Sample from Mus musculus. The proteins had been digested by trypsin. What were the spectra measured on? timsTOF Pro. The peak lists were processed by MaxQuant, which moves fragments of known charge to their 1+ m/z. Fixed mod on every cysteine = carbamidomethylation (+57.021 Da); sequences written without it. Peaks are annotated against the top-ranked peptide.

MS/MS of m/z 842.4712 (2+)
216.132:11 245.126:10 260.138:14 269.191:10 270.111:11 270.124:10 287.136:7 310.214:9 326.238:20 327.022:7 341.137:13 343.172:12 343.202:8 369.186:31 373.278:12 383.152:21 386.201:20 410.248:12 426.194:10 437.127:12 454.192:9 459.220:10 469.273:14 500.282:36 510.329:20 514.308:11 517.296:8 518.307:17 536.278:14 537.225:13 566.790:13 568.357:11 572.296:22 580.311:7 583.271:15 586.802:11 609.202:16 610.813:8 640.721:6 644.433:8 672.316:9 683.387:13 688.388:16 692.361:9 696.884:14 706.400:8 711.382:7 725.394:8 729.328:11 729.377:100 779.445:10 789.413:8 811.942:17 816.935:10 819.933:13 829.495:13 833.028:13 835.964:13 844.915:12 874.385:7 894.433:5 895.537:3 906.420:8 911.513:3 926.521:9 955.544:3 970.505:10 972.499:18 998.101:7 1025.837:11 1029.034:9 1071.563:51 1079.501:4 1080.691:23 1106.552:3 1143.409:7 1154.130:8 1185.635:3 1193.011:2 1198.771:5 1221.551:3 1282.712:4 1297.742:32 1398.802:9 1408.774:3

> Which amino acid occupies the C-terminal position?
K, lysine.

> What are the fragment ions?
y4 = 517.296, y6 = 729.377, y8 = 970.505, y9 = 1071.563, y9^2 = 536.278, y11 = 1297.742, b4 = 500.282, b8 = 955.544, b12 = 1408.774, y3-H2O = 386.201, b2-H2O = 270.124, b3-H2O = 369.186, a2 = 260.138, int(PDIQE) = 583.271

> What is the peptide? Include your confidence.
WTVLITQLPDIQEK
Posterior probability: 99%

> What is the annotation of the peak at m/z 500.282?
Ion: b4. m/z: 500.282. Corresponds to the first 4 residues (WTVL), charge 1+.

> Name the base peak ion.
m/z 729.377 is labelled y6, which refers to the last 6 residues (PDIQEK), charge 1+.

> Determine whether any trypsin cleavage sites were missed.
No missed sites.

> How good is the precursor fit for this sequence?
The calculated value is m/z 842.4694, and the resulting error is +2.1 ppm.